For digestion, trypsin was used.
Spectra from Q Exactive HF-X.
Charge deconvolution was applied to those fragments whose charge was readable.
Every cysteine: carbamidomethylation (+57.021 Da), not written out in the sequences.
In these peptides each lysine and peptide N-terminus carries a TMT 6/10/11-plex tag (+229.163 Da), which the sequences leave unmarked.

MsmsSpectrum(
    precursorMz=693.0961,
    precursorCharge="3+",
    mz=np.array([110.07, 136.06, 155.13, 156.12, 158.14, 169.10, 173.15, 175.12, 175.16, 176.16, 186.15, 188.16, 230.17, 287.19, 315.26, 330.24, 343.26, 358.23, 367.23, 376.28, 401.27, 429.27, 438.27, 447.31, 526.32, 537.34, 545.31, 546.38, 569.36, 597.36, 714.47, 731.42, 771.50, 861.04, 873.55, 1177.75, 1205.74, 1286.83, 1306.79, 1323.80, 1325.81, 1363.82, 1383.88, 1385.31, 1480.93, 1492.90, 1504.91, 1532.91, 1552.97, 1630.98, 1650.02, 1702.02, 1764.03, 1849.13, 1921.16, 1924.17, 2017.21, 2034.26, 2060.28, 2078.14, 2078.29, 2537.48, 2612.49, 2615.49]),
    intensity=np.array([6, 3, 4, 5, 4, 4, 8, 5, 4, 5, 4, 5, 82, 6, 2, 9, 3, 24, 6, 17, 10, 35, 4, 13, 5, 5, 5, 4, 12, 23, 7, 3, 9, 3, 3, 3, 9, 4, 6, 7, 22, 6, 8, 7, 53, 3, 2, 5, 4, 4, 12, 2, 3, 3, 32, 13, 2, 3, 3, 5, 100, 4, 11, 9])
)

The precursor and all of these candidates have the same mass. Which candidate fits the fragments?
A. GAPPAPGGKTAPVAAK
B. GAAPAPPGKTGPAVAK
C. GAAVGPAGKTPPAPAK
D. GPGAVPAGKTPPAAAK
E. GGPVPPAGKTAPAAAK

The answer is B.

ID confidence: almost certain, 99%
Peaks accounted for: cleaved tag (230.17) | b1 (287.19) | a2 (330.24) | b2 (358.23) | y1 (376.28) | a3 (401.27) | b3 (429.27) | y2 (447.31) | b4 (526.32) | y3 (546.38) | a5 (569.36) | b5 (597.36) | y5 (714.47) | y6 (771.50) | a9 (1177.75) | b9 (1205.74) | y9 (1286.83) | b10 (1306.79) | b11 (1363.82) | y10 (1383.88) | y11 (1480.93) | b14 (1630.98) | b15 (1702.02)